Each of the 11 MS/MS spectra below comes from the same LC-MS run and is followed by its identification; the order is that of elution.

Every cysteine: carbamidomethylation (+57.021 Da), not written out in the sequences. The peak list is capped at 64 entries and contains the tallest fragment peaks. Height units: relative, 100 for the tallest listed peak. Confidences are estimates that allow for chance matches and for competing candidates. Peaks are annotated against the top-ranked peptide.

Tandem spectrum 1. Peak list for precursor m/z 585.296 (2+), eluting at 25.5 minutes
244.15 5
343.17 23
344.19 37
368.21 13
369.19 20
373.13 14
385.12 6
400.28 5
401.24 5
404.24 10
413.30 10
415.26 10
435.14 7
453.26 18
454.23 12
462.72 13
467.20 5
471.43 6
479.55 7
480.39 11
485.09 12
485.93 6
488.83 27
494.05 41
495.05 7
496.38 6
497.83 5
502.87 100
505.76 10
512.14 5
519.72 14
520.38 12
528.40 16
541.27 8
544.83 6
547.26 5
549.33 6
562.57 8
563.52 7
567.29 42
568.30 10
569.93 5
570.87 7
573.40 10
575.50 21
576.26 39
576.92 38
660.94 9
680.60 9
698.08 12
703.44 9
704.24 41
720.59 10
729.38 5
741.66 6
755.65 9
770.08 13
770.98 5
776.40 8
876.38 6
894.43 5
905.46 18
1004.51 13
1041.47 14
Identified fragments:
894.43  y7
1041.47  y8 +F
404.24  b3 +KFK
776.40  b6 +NEE
905.46  b7 +E
1004.51  b8 +V
502.87  b8^2
876.38  y7-H2O
576.26  parent-H2O^2
Top hit: KFKNEEEVF
Conf.: good, 95%
Other possibilities: none found

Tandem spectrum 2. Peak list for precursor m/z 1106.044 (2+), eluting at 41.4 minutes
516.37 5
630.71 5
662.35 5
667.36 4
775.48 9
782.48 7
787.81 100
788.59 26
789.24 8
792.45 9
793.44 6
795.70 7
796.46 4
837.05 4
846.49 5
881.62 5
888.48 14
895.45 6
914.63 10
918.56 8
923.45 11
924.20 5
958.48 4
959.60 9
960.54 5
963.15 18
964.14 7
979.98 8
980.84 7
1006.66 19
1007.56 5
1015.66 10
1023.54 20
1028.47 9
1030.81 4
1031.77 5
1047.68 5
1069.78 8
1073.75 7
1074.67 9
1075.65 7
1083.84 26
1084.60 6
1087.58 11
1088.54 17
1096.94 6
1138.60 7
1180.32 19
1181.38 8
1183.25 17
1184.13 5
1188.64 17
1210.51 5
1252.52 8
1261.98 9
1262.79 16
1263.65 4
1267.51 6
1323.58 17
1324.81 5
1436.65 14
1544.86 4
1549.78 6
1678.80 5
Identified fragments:
895.45  y8
1023.54  y9 +Q
1138.60  y10 +D
1252.52  y11 +N
1323.58  y12 +A
1436.65  y13 +I
1549.78  y14 +I
1678.80  y15 +E
662.35  b6
775.48  b7 +I
888.48  b8 +I
959.60  b9 +A
1073.75  b10 +N
1188.64  b11 +D
923.45  b17^2
1015.66  b19^2 +PS
516.37  b5-NH3
960.54  b9 isotope
Top hit: [-17.0265]-QHGKVEIIANDQGNRTTPSY
Conf.: firm, 99%
Other possibilities: none found

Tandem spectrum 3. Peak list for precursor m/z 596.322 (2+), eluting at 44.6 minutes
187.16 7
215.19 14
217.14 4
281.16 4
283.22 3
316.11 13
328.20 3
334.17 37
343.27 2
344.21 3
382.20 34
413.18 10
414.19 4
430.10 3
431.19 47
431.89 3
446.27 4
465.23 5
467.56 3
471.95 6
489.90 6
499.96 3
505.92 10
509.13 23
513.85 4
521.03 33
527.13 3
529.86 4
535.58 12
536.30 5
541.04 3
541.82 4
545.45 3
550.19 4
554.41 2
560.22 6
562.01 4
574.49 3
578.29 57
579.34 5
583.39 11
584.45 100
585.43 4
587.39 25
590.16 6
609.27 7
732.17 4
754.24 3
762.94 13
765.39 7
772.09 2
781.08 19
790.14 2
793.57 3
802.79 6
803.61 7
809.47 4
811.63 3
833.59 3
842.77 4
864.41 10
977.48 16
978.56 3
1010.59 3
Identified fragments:
283.22  y2 +TY
609.27  y5 +PDN
765.39  y6 +R
864.41  y7 +V
977.48  y8 +I
215.19  b2 +TL
328.20  b3 +I
583.39  b5 +VR
1010.59  b9
505.92  b9^2
187.16  a2
587.39  parent-H2O^2
978.56  y8 isotope
Top hit: TLIVRPDNTY
Conf.: good, 90%
Other possibilities: none found

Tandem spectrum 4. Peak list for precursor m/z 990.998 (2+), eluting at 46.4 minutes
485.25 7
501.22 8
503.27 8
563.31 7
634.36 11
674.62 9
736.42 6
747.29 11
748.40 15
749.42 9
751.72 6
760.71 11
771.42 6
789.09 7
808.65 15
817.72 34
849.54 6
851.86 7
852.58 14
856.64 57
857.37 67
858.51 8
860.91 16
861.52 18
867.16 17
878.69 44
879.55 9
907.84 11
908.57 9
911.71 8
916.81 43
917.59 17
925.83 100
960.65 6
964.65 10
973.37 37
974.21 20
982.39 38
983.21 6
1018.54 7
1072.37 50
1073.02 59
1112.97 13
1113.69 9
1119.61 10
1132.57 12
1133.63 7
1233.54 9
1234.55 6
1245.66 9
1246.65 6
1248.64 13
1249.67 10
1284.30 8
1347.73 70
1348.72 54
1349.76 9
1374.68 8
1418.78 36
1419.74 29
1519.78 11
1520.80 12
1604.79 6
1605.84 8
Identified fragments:
563.31  y5
634.36  y6 +A
1018.54  y9 +REV
1132.57  y10 +N
1245.66  y11 +L
1374.68  y12 +E
1604.79  y14 +TE
867.16  y15^2 +K
736.42  b6
849.54  b7 +L
1119.61  b9 +NR
1248.64  b10 +E
1347.73  b11 +V
674.62  b11^2
1418.78  b12 +A
1519.78  b13 +T
760.71  b13^2
817.72  b14^2 +N
860.91  b15^2 +S
925.83  b16^2 +E
908.57  y16-H2O^2
1605.84  a14
982.39  parent-H2O^2
1133.63  y10 isotope
1246.65  y11 isotope
1249.67  b10 isotope
1348.72  b11 isotope
1419.74  b12 isotope
1520.80  b13 isotope
Top hit: FTKTEELNREVATNSEL
Conf.: firm, 99%
Other possibilities: none found

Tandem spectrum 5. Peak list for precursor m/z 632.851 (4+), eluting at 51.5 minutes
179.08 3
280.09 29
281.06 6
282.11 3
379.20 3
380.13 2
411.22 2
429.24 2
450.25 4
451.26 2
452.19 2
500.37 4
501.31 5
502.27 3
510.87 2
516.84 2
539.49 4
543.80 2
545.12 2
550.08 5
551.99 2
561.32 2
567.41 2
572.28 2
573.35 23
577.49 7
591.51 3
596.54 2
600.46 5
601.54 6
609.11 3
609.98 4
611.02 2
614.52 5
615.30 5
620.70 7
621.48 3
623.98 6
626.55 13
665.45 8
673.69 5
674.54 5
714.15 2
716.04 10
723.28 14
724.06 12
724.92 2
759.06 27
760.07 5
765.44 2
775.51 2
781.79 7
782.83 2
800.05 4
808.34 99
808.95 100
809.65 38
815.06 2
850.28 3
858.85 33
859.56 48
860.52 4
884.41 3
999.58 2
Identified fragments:
561.32  y5
665.45  y12^2
716.04  y13^2 +T
815.06  y15^2 +VV
999.58  b10
600.46  b12^2 +VT
Top hit: SVTANSKIVVVTAGVRQQEGESRL
Conf.: good, 90%
Other possibilities: none found

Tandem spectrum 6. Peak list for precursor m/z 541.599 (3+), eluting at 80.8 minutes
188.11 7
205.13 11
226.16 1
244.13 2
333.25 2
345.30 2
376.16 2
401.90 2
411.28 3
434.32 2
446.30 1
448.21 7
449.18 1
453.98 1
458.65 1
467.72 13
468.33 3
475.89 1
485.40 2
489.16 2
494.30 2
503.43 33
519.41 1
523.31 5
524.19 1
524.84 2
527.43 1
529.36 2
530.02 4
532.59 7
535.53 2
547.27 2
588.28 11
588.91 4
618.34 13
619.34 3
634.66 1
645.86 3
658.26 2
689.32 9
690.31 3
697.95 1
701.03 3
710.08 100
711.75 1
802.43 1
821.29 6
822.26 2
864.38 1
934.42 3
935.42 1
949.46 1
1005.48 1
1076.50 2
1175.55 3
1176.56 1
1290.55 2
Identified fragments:
205.13  y1 +W
448.21  y3 +DK
547.27  y4 +V
618.34  y5 +A
689.32  y6 +A
345.30  y6^2
802.43  y7 +L
821.29  b7
411.28  b7^2
934.42  b8 +L
467.72  b8^2
1005.48  b9 +A
503.43  b9^2
1076.50  b10 +A
1175.55  b11 +V
588.28  b11^2
1290.55  b12 +D
645.86  b12^2
710.08  b13^2 +K
529.36  y4-H2O
494.30  b9-H2O^2
701.03  b13-H2O^2
449.18  y3 isotope
619.34  y5 isotope
822.26  b7 isotope
935.42  b8 isotope
1176.56  b11 isotope
Top hit: RSSDPDYLAAVDKW
Conf.: firm, 99%
Other possibilities: none found

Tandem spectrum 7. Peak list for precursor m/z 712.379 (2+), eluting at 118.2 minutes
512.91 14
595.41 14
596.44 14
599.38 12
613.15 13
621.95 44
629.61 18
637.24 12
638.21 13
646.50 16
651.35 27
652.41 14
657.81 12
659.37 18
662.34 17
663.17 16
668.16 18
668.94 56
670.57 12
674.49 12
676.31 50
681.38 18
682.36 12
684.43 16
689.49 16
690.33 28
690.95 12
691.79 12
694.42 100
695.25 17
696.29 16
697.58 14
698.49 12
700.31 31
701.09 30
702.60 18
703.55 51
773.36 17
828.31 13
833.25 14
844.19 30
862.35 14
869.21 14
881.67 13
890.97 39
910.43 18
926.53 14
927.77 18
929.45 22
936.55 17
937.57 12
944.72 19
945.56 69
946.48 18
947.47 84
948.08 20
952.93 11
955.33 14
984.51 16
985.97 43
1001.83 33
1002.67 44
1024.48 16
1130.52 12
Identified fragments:
828.31  y6
984.51  y8 +GV
596.44  b7
1130.52  b11
703.55  parent-H2O^2
Top hit: LLAAAGVEFEEKF
Conf.: good, 90%
Other possibilities: none found

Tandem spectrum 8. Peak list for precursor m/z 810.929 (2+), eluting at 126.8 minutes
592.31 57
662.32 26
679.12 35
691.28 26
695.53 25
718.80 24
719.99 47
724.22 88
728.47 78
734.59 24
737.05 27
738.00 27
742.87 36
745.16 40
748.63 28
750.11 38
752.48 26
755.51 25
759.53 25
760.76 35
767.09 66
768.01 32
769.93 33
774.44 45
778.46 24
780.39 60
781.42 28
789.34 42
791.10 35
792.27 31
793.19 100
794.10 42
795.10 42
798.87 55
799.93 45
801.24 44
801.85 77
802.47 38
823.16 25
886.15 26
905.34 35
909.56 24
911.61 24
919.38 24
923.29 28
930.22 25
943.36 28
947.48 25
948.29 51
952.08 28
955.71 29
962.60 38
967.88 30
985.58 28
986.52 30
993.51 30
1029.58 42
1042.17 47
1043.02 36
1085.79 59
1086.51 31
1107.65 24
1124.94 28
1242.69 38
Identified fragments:
592.31  y6
691.28  y7 +V
947.48  y9 +QQ
1029.58  b9
1086.51  b10 +G
1242.69  b12 +GV
801.85  parent-H2O^2
Top hit: AFNDLLQQVGGVGRF
Conf.: good, 85%
Other possibilities: none found

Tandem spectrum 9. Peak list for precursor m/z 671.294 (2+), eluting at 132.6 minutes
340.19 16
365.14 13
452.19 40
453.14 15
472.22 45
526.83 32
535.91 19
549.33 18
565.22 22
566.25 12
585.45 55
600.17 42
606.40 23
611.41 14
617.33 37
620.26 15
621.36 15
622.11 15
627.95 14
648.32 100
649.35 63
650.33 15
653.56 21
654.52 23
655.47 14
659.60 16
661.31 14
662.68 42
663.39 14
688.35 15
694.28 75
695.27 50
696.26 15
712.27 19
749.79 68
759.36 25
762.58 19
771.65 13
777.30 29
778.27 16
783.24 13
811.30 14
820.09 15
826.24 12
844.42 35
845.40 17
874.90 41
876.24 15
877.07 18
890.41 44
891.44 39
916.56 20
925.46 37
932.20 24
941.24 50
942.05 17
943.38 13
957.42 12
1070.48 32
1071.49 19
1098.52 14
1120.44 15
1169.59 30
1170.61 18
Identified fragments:
365.14  y2 +CW
452.19  y3 +S
565.22  y4 +I
694.28  y5 +E
549.33  b6
648.32  b7 +V
777.30  b8 +E
890.41  b9 +I
759.36  b8-H2O
1120.44  b11-NH3
620.26  a7
453.14  y3 isotope
778.27  b8 isotope
Top hit: [-17.0265]-QEGPPGVEISCW
Conf.: good, 90%
Other possibilities: none found

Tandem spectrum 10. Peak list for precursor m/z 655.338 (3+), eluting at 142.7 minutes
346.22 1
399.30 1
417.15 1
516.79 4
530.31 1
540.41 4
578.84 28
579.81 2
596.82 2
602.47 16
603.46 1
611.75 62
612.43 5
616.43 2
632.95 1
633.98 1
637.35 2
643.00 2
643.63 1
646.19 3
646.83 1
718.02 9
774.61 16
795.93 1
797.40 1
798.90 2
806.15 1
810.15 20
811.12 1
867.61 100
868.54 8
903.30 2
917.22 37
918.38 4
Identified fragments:
718.02  b12^2
774.61  b13^2 +L
516.79  b13^3
810.15  b14^2 +A
540.41  b14^3
867.61  b15^2 +D
578.84  b15^3
917.22  b16^2 +V
611.75  b16^3
Top hit: VHPDLDRETEEILADVL
Conf.: good, 90%
Other possibilities: none found

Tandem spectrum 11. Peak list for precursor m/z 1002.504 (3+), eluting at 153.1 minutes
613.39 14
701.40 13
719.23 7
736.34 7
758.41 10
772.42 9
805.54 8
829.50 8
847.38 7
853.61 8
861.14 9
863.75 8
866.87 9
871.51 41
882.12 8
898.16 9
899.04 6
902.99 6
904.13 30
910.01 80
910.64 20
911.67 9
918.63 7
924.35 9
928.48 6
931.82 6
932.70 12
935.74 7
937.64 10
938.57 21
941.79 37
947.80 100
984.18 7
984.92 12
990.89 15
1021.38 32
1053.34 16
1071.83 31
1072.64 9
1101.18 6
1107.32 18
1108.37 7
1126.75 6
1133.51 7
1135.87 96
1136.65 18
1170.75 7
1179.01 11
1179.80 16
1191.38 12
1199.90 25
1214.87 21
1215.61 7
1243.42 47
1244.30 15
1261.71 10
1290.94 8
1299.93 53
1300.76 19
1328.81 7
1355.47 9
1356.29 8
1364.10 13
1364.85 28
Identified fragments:
805.54  y7
1261.71  y11
1021.38  y19^2
1071.83  y20^2 +T
1107.32  y21^2 +A
1135.87  y22^2 +G
1199.90  y23^2 +Q
1328.81  y26^2 +GNS
736.34  b7
1101.18  b22^2
1179.01  b23^2 +R
1214.87  b24^2 +A
1299.93  b26^2 +GI
1364.10  b27^2 +E
910.01  b27^3
947.80  b28^3 +I
1126.75  y22-H2O^2
719.23  b7-NH3
847.38  b9-NH3
1243.42  y24^2 or b25^2
Top hit: FSDGNSQGATPAAIEKAVQEAQRAGIEIF
Conf.: firm, 99%
Other possibilities: none found

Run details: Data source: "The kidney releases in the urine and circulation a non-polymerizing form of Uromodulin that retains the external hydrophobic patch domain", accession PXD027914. The sample was obtained from Homo sapiens. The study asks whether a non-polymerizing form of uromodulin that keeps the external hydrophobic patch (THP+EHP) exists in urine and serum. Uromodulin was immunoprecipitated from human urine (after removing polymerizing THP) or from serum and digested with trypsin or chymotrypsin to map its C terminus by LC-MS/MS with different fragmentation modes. The digesting enzyme was chymotrypsin. Spectra were acquired by CID fragmentation. MS2 resolution: low (0.5 m/z tolerance).